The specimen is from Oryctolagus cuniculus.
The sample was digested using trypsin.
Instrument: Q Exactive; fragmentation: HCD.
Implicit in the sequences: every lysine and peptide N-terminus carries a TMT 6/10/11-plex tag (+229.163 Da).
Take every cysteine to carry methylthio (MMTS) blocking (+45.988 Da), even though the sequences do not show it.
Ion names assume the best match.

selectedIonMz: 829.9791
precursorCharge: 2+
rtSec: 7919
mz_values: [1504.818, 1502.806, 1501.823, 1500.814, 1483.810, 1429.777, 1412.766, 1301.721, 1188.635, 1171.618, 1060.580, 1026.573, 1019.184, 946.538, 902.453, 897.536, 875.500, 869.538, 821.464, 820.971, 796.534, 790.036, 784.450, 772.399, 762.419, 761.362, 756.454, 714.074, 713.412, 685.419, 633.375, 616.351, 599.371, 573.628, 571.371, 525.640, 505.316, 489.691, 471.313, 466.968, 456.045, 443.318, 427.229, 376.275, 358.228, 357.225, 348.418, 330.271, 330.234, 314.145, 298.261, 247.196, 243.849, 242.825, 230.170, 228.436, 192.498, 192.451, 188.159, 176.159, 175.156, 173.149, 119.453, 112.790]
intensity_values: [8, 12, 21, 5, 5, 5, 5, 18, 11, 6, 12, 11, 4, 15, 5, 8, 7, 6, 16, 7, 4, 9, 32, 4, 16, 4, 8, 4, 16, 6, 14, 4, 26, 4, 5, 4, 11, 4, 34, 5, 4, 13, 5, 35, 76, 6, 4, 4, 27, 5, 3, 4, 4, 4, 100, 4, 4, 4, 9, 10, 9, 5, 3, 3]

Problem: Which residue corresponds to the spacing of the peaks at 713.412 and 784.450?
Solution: Delta = 71.038; match: alanine (A) (residue mass 71.037).

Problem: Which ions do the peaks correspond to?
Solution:
y(1) +K	376.28
y(2) +E	505.32
y(3) +Q	633.38
y(4) +E	762.42
y(5) +I	875.50
y(6) +A	946.54
y(7) +N	1060.58
y(8) +Q	1188.64
y(9) +I	1301.72
b(1) +Q	358.23
b(2) +I	471.31
b(3) +Q	599.37
b(4) +N	713.41
b(5) +A	784.45
b(6) +I	897.54
b(7) +E	1026.57
y(3)-17	616.35
y(8)-17	1171.62
a(1)	330.23
a(2)	443.32
a(3)	571.37
a(4)	685.42
a(5)	756.45
a(6)	869.54
precursor-18^2	820.97
precursor-17^2	821.46
internal QNA	314.15
internal IQNA	427.23
whole tag	230.17

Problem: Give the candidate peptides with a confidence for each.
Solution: QIQNAIEQEK
How sure: 99%